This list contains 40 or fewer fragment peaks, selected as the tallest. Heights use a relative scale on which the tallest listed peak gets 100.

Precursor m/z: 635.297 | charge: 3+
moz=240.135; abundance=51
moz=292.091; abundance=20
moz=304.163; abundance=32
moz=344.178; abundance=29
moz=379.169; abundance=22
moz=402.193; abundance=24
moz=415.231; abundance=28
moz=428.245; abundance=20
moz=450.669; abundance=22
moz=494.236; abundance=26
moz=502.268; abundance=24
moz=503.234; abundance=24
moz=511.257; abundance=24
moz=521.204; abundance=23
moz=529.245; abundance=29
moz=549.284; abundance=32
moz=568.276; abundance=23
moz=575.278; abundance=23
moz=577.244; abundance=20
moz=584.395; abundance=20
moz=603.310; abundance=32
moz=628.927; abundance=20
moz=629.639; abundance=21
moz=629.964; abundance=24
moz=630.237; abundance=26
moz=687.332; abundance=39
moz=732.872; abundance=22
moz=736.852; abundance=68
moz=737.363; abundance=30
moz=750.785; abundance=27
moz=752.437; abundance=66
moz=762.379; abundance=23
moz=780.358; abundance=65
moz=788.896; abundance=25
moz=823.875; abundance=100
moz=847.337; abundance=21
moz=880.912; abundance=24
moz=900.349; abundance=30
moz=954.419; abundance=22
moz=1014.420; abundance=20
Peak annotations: 823.875 y15(2+), 736.852 y13(2+), 752.437 y7, 780.358 y14(2+), 240.135 b3-H2O
Assignment: GSISSTSEVHS(+79.97)PPNVGLR (55%)

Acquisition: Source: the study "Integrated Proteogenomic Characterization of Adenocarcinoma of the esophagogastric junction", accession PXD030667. Sampled organism(s): Homo sapiens. Proteins were cut into peptides with trypsin. Mass spectrometer used: autoflex.